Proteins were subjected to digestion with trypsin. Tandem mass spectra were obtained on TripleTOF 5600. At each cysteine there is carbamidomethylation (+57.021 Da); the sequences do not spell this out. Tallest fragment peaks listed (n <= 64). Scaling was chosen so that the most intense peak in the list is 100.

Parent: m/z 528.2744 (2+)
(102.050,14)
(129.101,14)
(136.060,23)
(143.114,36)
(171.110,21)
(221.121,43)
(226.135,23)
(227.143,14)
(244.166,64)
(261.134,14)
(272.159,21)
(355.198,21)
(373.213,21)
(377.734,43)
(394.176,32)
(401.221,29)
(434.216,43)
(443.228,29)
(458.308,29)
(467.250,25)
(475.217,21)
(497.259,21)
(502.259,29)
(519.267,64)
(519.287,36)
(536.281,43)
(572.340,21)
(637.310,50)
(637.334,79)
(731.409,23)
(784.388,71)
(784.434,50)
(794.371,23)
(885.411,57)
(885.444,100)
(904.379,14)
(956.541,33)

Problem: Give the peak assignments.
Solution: 244.166: y2 +PK, 373.213: y3 +E, 536.281: y4 +Y, 637.310: y5 +T, 784.388: y6 +F, 885.444: y7 +T, 443.228: y7²⁺, 171.110: b2 +GL, 272.159: b3 +T, 129.101: y1-H2O, 227.143: y2-NH3, 355.198: y3-H2O, 434.216: y7-H2O²⁺, 401.221: b4-H2O, 502.259: b5-H2O, 794.371: b7-H2O, 519.267: parent-H2O²⁺

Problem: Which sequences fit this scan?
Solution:
1) GLTFTYEPK, 99%

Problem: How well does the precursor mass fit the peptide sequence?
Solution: The calculated m/z comes out at 528.2740, for an error of +0.7 ppm.

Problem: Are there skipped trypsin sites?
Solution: No, none.

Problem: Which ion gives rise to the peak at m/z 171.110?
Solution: Assignment for m/z 171.110: b2, i.e. the first 2 residues (GL), charge 1+.

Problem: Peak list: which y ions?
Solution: y2, y3, y4, y5, y6 and y7.